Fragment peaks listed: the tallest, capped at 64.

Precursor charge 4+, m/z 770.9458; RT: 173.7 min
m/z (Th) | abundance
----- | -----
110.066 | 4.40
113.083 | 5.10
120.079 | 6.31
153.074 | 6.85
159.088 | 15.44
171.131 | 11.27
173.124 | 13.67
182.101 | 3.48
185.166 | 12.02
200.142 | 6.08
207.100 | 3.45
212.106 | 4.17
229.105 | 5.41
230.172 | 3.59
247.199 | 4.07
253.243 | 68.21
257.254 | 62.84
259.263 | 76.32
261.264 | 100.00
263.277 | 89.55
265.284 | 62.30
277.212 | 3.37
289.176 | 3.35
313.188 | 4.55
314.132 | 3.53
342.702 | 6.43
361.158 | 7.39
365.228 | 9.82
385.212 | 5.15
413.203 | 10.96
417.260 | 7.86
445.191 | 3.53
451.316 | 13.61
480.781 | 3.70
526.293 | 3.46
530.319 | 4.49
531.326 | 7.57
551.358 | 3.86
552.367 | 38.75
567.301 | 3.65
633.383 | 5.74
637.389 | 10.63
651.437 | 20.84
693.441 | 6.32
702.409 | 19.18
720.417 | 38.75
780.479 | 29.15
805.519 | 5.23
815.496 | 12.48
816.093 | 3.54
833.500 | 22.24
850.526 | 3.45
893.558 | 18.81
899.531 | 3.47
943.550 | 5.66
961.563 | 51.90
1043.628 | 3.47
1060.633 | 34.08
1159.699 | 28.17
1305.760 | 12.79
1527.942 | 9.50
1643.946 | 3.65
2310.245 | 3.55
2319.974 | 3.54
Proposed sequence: (+304.21)-LNTSIQVVLLSATMPTDVLEVTK(+304.21)
Confidence: 99%
Calculated monoisotopic mass: 3079.7700 Da
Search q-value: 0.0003
Protein match: RNA helicase (Eif4a2, A0A9J7FU33)
Protein positions: 205-227
Protein's organism: Cricetulus griseus
Order taken from the database: L1-T3, L9-M14, P15-V18
Peak labels:
451.316  y(1)
552.367  y(2)
651.437  y(3)
780.479  y(4)
893.558  y(5)
1305.760  y(9)
633.383  b(3)
720.417  b(4)
833.500  b(5)
961.563  b(6)
1060.633  b(7)
1159.699  b(8)
702.409  b(4)-H2O
815.496  b(5)-H2O
943.550  b(6)-H2O
314.132  PTD internal
413.203  PTDV internal

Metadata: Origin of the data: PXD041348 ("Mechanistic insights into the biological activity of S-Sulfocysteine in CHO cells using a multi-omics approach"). In terms of species, the sample is from Cricetulus griseus. The protease used was trypsin. Analysis was carried out on timsTOF Pro.